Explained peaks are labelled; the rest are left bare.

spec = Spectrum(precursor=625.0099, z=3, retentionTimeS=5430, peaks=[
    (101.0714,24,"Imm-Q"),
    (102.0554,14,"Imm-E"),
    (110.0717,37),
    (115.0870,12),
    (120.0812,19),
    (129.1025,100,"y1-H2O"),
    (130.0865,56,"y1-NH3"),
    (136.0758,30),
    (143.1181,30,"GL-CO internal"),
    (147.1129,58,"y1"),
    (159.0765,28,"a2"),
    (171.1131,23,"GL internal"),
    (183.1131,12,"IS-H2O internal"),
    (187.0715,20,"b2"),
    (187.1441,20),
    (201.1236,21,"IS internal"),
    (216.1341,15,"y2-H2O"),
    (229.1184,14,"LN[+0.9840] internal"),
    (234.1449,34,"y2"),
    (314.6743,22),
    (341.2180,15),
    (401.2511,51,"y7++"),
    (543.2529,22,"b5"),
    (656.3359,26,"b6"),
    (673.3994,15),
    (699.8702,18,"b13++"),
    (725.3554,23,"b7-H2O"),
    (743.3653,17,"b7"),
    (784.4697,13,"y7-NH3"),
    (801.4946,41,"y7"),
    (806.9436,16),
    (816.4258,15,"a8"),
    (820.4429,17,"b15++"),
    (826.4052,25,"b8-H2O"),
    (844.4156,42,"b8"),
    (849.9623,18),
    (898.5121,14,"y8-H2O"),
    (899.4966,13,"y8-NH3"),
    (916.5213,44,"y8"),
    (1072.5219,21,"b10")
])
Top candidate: DAERAISTLN[+0.9840]GLRLQSK - 99%
Formula: C78H137N25O28 | Calculated mass: 1872.0065 Da | Precursor mass error: +0.7 ppm | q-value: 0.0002 | Source protein: ELAV-like protein 1 (Elavl1, P70372) | Location: 73-89 | Taxon: Mus musculus | Residues whose order the peaks leave open: D1-A2, E3-A5, G11-R13, L14-Q15

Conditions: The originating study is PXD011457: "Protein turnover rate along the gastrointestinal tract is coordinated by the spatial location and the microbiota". Sample from Mus musculus. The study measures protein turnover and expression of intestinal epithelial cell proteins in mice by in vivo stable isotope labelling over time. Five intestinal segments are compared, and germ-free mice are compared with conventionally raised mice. The sample: fraction: SAX fraction pH 11. The digestion used trypsin. MS/MS fragmentation: HCD.